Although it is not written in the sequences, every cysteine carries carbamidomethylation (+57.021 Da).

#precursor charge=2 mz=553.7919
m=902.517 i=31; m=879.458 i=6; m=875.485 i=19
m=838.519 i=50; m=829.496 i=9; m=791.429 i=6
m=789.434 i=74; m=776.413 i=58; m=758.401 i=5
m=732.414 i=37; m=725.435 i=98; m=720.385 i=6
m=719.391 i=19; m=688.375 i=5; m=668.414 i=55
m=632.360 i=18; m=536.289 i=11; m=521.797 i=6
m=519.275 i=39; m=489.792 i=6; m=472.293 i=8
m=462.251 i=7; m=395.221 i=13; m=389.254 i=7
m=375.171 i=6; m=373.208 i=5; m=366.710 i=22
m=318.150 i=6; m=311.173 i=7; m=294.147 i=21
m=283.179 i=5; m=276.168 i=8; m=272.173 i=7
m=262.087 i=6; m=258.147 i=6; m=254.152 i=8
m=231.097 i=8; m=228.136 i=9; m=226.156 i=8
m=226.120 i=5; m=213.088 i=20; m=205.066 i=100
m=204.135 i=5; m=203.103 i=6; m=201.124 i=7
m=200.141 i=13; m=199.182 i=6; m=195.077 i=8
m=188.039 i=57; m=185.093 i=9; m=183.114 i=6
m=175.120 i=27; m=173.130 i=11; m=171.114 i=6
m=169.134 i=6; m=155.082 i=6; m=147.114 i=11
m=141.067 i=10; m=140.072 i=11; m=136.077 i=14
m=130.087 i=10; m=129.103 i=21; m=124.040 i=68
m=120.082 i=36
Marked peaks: 141.067 = b2-64, 175.120 = y1, 205.066 = b2, 254.152 = b3-64, 276.168 = y2, 311.173 = b4-64, 318.150 = b3, 366.710 = y6^2+, 375.171 = b4, 389.254 = y3, 395.221 = y7^2+, 472.293 = y4-64, 536.289 = y4, 668.414 = y6-64, 725.435 = y7-64, 732.414 = y6, 789.434 = y7, 838.519 = y8-64, 902.517 = y8
Putative peptide: GM(+15.99)IGPVM(+15.99)ITR - almost certain
Molecular formula: C46H83N13O14S2; Bonds covered: 7 of 9; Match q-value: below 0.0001; Precursor neutral mass: 1105.569 Da; Order not fixed by the main ion series: G1-M2, P5-V6

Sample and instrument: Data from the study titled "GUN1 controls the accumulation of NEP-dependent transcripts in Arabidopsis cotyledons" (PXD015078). The biological source of the sample is Arabidopsis thaliana. Soluble protein extracts from 6-day-old seedlings grown on plates with or without the plastid translation inhibitor lincomycin were analysed by DDA proteomics to find chloroplast transit peptide fragments. Wild type and gun1 mutants were compared; the runs here are wild type (Col-0) only. Conditions of this sample: strain: Col-0; genotype: wild type; material: seedlings (cotyledons); treatment: lincomycin; time: 6 days after sowing; extract: soluble protein fraction. Digest: trypsin. For these measurements the instrument was Q Exactive.